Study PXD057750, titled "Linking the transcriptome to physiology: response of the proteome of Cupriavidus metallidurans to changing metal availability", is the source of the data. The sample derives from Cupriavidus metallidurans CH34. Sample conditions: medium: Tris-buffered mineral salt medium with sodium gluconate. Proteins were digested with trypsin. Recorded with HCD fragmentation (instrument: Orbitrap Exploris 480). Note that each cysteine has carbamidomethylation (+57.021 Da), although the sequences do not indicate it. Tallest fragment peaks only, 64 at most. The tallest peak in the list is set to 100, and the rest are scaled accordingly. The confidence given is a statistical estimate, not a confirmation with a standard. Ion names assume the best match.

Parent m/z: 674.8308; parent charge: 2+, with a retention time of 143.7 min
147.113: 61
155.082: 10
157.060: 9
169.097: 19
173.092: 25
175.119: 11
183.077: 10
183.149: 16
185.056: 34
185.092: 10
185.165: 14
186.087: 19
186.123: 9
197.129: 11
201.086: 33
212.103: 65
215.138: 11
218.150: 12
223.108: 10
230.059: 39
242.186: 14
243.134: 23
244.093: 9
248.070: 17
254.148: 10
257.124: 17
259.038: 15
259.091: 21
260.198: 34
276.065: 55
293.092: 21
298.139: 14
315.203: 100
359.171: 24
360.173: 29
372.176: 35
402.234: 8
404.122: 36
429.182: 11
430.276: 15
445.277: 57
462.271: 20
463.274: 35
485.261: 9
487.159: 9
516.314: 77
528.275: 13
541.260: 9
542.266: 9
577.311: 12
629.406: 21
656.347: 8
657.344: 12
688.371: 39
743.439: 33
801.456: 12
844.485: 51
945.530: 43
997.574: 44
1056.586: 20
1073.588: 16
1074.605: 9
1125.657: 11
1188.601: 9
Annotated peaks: 147.113 [y1], 186.087 [int. GQ], 242.186 [y2-18], 244.093 [int. DQ], 248.070 [a2], 257.124 [int. AGQ], 260.198 [y2], 276.065 [b2], 315.203 [y6(2+)], 404.122 [b3], 445.277 [y4], 487.159 [b4-18], 516.314 [y5], 629.406 [y6], 743.439 [y7], 844.485 [y8], 945.530 [y9], 1056.586 [y10-17], 1073.588 [y10], 1188.601 [y11]
Top hit: CDQTTNIAGQLK
Certainty: secure, 99%
Mods: only the fixed ones
Share of listed intensity explained: 46%
Bond coverage: 10 of 11
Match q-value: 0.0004
Taxon: Cupriavidus metallidurans
Measured neutral mass: 1347.647 Da
Order not shown by the fragments: G9-Q10